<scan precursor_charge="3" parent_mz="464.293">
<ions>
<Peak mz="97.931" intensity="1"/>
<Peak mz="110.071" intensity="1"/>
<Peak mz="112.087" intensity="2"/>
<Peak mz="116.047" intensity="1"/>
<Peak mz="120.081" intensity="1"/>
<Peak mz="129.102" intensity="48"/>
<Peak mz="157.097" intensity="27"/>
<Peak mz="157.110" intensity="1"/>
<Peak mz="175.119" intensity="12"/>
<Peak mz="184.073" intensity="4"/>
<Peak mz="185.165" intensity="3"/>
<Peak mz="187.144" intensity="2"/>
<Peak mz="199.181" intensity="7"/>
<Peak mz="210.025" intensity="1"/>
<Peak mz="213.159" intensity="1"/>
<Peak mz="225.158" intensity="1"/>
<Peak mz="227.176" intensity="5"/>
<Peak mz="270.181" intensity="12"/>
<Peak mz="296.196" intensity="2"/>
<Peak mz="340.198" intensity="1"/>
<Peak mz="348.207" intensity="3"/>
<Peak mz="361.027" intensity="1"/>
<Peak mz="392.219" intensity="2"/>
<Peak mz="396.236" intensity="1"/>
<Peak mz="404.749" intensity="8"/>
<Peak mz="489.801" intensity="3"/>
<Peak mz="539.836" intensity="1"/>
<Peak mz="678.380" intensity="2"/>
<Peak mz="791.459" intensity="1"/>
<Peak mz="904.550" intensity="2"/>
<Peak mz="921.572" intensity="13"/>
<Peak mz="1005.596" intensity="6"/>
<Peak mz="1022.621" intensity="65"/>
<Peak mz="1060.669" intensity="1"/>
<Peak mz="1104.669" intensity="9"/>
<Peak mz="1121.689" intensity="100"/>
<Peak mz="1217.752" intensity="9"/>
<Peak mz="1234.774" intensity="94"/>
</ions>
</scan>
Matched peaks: {"175.12": "y1 +R", "348.21": "y5(2+)", "404.75": "y6(2+) +L", "921.57": "y7 +L", "1022.62": "y8 +T", "1121.69": "y9 +V", "1234.77": "y10 +L", "157.10": "b1 +[+43.0058]-I", "270.18": "b2 +L", "157.11": "y1-H2O", "678.38": "y5-NH3", "791.46": "y6-NH3", "396.24": "y6-NH3(2+)", "904.55": "y7-NH3", "1005.60": "y8-NH3", "1104.67": "y9-NH3", "1217.75": "y10-NH3", "129.10": "a1", "185.17": "int LV-CO", "199.18": "int LL-CO", "213.16": "int LV", "227.18": "int LL", "110.07": "Imm-H", "112.09": "Imm-R-NH3"}
Sequences that fit:
1) [+43.0058]-ILVTLLHNLRR (0.85)
Mods: carbamylation on the N-terminus; Chemical formula: C62H111N21O15; Calculated monoisotopic mass: 1389.8569 Da; Cleavages seen: 7 of 10

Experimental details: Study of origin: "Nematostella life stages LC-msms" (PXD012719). Organism of origin: Nematostella vectensis. Proteins were proteolysed with trypsin. Source instrument: Q Exactive. Fragments with a clear isotope pattern were recalculated as singly charged ions.